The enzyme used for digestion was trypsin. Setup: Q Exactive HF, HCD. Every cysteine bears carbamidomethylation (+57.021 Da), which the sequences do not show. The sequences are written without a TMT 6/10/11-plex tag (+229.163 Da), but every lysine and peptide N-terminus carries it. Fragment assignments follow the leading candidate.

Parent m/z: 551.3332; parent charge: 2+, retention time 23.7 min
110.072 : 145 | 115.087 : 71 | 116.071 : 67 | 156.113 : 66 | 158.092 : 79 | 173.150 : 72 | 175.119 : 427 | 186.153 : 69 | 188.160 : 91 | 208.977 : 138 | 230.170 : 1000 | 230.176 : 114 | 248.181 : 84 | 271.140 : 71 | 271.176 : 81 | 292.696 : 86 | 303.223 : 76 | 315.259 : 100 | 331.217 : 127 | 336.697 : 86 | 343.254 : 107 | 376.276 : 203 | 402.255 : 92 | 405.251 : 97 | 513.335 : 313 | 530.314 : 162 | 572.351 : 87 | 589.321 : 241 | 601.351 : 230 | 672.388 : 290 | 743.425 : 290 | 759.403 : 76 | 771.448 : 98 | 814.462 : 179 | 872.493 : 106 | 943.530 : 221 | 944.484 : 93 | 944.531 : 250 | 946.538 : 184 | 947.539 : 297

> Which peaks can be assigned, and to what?
175.119 y1
572.351 y6
771.448 y8
331.217 b1
402.255 b2
530.314 b3
601.351 b4
672.388 b5
743.425 b6
814.462 b7
158.092 y1-NH3
271.176 y2-NH3
303.223 a1
271.140 internal-AQA
230.170 cleaved tag

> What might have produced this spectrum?
TAQAAAALR, very high, 99%

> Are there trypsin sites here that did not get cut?
No site was missed.